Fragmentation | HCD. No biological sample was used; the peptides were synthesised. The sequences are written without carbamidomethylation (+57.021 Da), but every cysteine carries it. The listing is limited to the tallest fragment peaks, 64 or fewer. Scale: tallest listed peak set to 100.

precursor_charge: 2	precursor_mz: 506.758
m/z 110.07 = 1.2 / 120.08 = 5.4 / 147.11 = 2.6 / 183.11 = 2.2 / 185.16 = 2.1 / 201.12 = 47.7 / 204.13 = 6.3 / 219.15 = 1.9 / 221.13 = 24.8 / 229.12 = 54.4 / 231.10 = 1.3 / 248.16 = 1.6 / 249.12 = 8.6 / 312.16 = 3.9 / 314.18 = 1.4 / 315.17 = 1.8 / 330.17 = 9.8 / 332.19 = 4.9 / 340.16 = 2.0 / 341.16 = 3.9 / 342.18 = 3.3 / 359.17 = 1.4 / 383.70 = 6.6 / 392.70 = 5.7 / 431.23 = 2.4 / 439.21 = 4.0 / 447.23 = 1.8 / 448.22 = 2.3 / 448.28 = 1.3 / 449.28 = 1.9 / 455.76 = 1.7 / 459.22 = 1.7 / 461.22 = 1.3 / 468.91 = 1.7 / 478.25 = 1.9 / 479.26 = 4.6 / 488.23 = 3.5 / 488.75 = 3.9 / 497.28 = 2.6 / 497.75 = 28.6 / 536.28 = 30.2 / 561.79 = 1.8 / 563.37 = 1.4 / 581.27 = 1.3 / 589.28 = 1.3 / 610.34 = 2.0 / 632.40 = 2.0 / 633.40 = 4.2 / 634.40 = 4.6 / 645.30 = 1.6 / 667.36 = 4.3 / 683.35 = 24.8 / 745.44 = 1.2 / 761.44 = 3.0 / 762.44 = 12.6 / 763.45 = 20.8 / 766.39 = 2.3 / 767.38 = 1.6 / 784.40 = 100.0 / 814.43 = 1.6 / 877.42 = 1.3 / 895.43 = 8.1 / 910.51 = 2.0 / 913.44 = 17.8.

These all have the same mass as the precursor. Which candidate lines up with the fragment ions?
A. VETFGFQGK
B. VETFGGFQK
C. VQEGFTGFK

Choose A, VETFGFQGK. In terms of matched b and y ions, the counts are 12 for A, 10 for B and 2 for C.

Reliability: 99%
Annotation: 120.08 immonium F; 147.11 y1; 201.12 a2; 204.13 y2; 221.13 TF-CO internal; 229.12 b2; 231.10 ET internal; 249.12 TF internal; 312.16 b3-H2O; 314.18 y3-H2O; 315.17 y3-NH3; 330.17 b3; 332.19 y3; 342.18 y6 2+; 383.70 y7-H2O 2+; 392.70 y7 2+; 448.22 y8-H2O 2+; 459.22 b4-H2O; 479.26 y4; 497.75 prec-H2O 2+; 536.28 y5; 683.35 y6; 766.39 y7-H2O; 784.40 y7; 895.43 y8-H2O; 913.44 y8